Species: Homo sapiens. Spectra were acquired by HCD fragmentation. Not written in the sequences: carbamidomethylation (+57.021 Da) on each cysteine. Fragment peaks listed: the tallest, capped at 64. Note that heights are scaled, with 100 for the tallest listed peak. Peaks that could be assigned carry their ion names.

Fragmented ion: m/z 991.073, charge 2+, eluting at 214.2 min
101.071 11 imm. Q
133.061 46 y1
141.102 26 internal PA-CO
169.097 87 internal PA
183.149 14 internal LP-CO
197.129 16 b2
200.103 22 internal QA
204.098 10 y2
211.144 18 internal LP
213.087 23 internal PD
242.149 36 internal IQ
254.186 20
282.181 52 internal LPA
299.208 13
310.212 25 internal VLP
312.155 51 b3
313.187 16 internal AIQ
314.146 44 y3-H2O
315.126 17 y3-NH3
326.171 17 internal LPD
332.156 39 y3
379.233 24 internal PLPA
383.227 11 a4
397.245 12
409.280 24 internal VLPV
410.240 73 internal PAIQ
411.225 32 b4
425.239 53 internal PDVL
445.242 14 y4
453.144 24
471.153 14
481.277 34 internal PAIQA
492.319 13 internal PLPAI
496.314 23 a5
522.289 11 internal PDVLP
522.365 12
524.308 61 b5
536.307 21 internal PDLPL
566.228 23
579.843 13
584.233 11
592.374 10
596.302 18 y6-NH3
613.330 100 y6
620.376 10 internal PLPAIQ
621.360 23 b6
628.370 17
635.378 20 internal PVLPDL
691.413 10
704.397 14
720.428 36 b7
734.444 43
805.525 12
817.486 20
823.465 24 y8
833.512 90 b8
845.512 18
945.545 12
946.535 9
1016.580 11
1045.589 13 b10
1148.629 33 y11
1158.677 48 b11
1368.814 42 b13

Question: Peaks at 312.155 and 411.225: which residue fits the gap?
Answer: The gap comes to 99.070. The residue that fits is valine (V), residue mass 99.068.

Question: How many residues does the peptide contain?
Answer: A total of 19 residues.

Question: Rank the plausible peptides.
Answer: VPDVLPVLPDLPLPAIQAN [0.99]